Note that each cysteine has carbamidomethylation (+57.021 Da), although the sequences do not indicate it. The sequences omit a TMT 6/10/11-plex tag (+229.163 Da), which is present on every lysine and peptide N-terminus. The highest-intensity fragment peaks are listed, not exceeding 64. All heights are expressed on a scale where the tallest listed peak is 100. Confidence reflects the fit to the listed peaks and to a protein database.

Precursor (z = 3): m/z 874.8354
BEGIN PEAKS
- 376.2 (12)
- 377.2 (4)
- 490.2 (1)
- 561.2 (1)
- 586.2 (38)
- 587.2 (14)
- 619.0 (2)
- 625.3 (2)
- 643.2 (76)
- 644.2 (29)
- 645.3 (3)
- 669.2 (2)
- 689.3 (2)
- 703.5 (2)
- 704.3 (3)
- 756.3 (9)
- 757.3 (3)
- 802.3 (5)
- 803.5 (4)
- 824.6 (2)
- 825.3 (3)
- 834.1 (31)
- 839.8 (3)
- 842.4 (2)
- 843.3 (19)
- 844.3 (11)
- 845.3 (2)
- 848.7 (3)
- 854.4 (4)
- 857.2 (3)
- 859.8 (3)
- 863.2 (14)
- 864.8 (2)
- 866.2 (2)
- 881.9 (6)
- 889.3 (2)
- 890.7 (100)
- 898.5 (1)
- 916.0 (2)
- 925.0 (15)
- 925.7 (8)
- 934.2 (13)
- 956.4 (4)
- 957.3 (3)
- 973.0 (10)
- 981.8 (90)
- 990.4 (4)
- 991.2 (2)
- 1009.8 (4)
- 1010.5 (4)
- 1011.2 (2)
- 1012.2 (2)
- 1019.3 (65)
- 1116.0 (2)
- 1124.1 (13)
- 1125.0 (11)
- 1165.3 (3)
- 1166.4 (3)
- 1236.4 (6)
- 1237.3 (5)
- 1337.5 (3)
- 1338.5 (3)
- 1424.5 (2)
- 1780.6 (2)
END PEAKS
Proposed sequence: FLAQLSEFATSNQISLGPLK
Conf.: 0.99
Monoisotopic mass: 2621.4834 Da | Precursor mass error: +0.4 ppm | Bonds covered: 14 of 19 | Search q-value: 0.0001 | Measured neutral mass: 2621.484 Da | Order not fixed by the main ion series: F1-L2, Q4-L5, E7-F8, N12-Q13, P18-L19
Peak labels: [(376.2, "y(1)"), (490.2, "b(2)"), (561.2, "b(3)"), (586.2, "y(3)"), (587.2, "y(3)+i"), (625.3, "y(4)-H2O"), (643.2, "y(4)"), (644.2, "y(4)+i"), (669.2, "b(10)²⁺"), (756.3, "y(5)"), (757.3, "y(5)+i"), (802.3, "b(5)"), (834.1, "b(13)²⁺"), (843.3, "y(6)"), (844.3, "y(6)+i"), (889.3, "b(6)"), (890.7, "b(14)²⁺"), (925.0, "b(15)-H2O²⁺"), (934.2, "b(15)²⁺"), (956.4, "y(7)"), (981.8, "b(16)-H2O²⁺"), (1009.8, "b(17)-H2O²⁺"), (1019.3, "b(17)²⁺"), (1124.1, "b(19)²⁺"), (1165.3, "b(8)"), (1236.4, "b(9)"), (1237.3, "b(9)+i"), (1337.5, "b(10)"), (1338.5, "b(10)+i"), (1424.5, "b(11)")]

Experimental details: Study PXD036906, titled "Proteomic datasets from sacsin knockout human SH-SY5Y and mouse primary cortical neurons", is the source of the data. The specimen is from Mus musculus. Protease: trypsin. Ions fragmented via CID. Expect fragment mass errors of up to 0.5 m/z.